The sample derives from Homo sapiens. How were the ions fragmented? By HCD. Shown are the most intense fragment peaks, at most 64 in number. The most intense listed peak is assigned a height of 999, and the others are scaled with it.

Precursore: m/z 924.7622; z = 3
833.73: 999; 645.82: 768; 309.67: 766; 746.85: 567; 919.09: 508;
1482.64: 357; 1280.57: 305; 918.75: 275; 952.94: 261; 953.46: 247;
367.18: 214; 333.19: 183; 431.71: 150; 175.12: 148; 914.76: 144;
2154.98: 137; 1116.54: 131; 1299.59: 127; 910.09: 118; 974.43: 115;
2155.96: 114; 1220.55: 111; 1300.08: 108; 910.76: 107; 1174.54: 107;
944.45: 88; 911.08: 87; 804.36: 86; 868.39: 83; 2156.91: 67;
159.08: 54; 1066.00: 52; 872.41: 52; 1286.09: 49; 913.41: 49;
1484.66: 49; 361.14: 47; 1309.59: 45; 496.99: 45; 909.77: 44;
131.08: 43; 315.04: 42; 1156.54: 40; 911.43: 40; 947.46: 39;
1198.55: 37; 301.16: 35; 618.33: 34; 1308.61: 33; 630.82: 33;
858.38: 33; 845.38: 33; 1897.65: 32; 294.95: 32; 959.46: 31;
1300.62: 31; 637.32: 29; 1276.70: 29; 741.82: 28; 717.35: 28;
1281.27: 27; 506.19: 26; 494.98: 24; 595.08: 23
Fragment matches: 175.12 [y(1)], 333.19 [y(3)], 618.33 [y(5)], 309.67 [y(5)²⁺], 367.18 [y(6)²⁺], 431.71 [y(7)²⁺], 645.82 [y(11)²⁺], 746.85 [y(13)²⁺], 804.36 [y(14)²⁺], 952.94 [y(17)²⁺], 833.73 [y(22)³⁺], 159.08 [b(2)], 361.14 [b(4)], 868.39 [b(8)], 1280.57 [b(12)], 1482.64 [b(14)], 741.82 [b(14)²⁺], 1220.55 [b(22)²⁺], 1299.59 [b(24)²⁺], 301.16 [y(5)-NH3²⁺], 845.38 [y(7)-NH3], 974.43 [y(8)-NH3], 1174.54 [y(10)-NH3], 944.45 [y(17)-NH3²⁺], 1066.00 [y(19)-NH3²⁺], 1116.54 [y(20)-NH3²⁺], 506.19 [b(5)-H2O], 131.08 [a(2)], 918.75 [precursor-H2O³⁺], 919.09 [precursor-NH3³⁺]
Matches: {"SADSYTSRPSLDSDVSLEEDRESAR": "high, 90%"}
Error: +6.0 ppm | Explained intensity: 77% | Measured neutral mass: 2771.265 Da | Residues the ladder does not order: S1-A2, Y5-R8, P9-L11, S13-D14, V15-E18, R21-E22, S23-A24